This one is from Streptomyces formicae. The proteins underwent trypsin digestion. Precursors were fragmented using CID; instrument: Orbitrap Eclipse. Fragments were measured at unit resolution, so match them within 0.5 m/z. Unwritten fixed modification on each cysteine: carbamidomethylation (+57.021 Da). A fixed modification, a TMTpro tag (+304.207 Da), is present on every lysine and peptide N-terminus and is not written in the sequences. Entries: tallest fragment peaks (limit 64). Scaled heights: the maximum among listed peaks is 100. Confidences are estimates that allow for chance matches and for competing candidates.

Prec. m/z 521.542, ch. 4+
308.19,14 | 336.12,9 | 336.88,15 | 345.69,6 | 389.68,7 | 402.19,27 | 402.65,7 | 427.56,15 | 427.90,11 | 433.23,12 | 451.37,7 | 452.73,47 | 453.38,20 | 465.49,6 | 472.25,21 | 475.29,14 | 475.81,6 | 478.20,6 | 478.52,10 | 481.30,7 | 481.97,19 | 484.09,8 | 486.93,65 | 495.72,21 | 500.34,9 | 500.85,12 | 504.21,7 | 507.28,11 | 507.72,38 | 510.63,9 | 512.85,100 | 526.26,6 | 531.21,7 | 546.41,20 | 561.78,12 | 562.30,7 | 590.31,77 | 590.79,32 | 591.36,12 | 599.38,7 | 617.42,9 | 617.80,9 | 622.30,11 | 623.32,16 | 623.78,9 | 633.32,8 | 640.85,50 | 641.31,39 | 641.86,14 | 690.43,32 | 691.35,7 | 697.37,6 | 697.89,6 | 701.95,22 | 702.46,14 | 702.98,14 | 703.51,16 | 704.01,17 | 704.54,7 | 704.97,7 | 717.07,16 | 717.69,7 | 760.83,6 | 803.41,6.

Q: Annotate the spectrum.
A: y6 = 622.30, y9++ = 526.26, y10++ = 561.78, y11++ = 590.31, y12++ = 640.85, y13++ = 697.37, b2 = 475.29, b3 = 546.41, b4 = 633.32, b5 = 690.43, b6 = 803.41, b5 isotope = 691.35

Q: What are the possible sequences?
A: AVASGLTGAWSRPGGHVR
Probability: 0.99
Competing matches: n/a

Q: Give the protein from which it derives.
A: Acyl-CoA dehydrogenase (KY5_6350c, A0A291QII2), residues 99 to 116.

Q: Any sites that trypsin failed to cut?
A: No, none.

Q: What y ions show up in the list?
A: y6, y9, y10, y11, y12 and y13.

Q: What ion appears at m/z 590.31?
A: Ion: y11++. m/z: 590.31. Corresponds to the last 11 residues (GAWSRPGGHVR), charge 2+.